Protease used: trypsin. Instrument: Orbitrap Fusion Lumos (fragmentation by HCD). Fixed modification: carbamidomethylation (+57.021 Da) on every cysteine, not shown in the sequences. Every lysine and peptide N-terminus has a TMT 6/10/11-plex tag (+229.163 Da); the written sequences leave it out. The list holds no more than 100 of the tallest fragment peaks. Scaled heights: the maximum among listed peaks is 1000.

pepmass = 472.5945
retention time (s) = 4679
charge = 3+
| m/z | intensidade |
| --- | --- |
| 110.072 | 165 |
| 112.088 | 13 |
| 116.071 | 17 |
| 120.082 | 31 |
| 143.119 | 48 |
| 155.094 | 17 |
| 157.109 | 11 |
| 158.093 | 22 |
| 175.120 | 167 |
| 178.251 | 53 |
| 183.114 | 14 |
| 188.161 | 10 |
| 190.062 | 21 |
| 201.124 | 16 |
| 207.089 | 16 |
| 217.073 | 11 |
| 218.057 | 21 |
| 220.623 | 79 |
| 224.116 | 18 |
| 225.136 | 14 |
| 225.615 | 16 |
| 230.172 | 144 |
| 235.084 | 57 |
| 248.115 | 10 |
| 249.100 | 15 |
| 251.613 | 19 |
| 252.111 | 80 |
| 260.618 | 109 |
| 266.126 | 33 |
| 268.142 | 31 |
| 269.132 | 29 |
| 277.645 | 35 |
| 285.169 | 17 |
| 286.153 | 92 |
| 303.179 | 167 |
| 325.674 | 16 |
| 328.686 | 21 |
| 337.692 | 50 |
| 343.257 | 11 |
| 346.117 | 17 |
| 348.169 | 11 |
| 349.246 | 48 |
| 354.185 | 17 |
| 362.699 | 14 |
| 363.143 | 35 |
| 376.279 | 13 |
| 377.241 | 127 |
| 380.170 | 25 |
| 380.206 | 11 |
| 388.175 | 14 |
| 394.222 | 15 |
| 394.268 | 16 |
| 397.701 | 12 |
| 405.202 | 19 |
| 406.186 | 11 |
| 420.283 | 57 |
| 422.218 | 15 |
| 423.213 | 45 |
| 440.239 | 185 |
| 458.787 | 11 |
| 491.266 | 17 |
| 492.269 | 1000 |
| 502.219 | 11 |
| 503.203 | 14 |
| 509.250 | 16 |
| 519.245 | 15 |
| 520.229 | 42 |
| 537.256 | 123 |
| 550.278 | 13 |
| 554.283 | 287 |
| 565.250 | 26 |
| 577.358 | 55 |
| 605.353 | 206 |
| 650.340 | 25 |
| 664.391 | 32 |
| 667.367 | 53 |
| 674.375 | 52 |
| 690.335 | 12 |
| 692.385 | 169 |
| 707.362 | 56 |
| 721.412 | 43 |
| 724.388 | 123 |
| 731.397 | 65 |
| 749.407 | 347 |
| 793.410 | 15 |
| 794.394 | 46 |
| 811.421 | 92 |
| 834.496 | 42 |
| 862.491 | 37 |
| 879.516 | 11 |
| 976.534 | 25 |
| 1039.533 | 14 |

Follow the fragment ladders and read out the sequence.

The precursor ion (m/z 472.5945, charge 3+) has a neutral mass of 1414.762 Da.

The y series is read from the C-terminus and starts from water plus a proton (19.018):
y1 175.120: +156.102 = R
y2 303.179: +128.059 = Q
y3 440.239: +137.060 = H
y4 554.283: +114.044 = N
y5 667.367: +113.084 = L/I
y6 724.388: +57.021 = G
y7 811.421: +87.033 = S
y9 1039.533: +228.112 = a gap consistent with D + L/I, or E + V, or M + P
Delta (MH+ - last y): 376.24 = F with the terminal +229.16

We read the b series from the N-terminus, starting from a proton (1.007):
b1 377.241: +376.234 = F with the terminal +229.16
b2 492.269: +115.028 = D
b3 605.353: +113.084 = L/I
b4 692.385: +87.032 = S
b5 749.407: +57.022 = G
b6 862.491: +113.084 = L/I
b7 976.534: +114.043 = N
Step from the final b ion to the whole peptide (MH+ - H2O): 421.22 = a gap, left open

The matched peptide is FDLSGLNHQR, calculated mass 1414.752 Da. The steps do not tell L from I, so the letters chosen there are not shown by the ladders.

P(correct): 99%
Fragment assignments:
- immonium H, 110.07
- immonium R-NH3, 112.09
- immonium F, 120.08
- y1-H2O, 157.11
- y1-NH3, 158.09
- y1, 175.12
- int LS-H2O, 183.11
- int LS, 201.12
- y3^2, 220.62
- int NH-CO, 224.12
- intact tag, 230.17
- int NH, 252.11
- int HQ, 266.13
- y4-NH3^2, 269.13
- y4^2, 277.65
- y2-H2O, 285.17
- y2-NH3, 286.15
- y2, 303.18
- y5-NH3^2, 325.67
- a1, 349.25
- y6-NH3^2, 354.19
- y6^2, 362.70
- b1, 377.24
- int NHQ, 380.17
- y7-NH3^2, 397.70
- int GLNH, 422.22
- y3-NH3, 423.21
- y3, 440.24
- b2, 492.27
- y4-NH3, 537.26
- y4, 554.28
- a3, 577.36
- b3, 605.35
- y5-NH3, 650.34
- a4, 664.39
- y5, 667.37
- b4-H2O, 674.38
- b4, 692.39
- y6-NH3, 707.36
- a5, 721.41
- y6, 724.39
- b5-H2O, 731.40
- b5, 749.41
- y7-H2O, 793.41
- y7-NH3, 794.39
- y7, 811.42
- a6, 834.50
- b6, 862.49
- b7, 976.53
- y9, 1039.53